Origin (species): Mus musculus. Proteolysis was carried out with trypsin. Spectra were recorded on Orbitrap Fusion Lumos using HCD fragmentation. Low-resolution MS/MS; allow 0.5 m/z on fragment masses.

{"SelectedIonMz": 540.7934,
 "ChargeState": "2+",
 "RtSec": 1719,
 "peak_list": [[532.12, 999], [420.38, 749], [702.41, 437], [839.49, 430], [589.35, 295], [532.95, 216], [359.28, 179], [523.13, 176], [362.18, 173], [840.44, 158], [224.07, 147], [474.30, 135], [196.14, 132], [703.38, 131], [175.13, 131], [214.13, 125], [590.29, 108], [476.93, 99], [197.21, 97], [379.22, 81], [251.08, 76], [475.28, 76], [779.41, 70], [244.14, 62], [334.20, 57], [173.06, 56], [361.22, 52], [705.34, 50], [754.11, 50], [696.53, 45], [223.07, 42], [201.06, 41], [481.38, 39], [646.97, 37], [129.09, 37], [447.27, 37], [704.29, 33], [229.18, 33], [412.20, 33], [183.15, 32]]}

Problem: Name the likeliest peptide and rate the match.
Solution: QLHLDDALR (prob. 99%)

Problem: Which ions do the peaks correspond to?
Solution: p-H2O^2+ at 532.12 | y7^2+ at 420.38 | y6 at 702.41 | y7 at 839.49 | y5 at 589.35 | y3 at 359.28 | b3-NH3 at 362.18 | y7 isotope at 840.44 | b2-H2O at 224.07 | y4 at 474.30 | y6 isotope at 703.38 | y1 at 175.13 | a2 at 214.13 | y8^2+ at 476.93 | b3 at 379.22 | b3-H2O at 361.22 | b6-NH3 at 705.34

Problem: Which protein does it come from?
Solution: Myosin-2 (Myh2, G3UW82), residues 1661 to 1669 (shared; other genes: 4).

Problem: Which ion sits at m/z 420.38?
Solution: m/z 420.38 is due to y7^2+, that is, the last 7 residues (HLDDALR), charge 2+.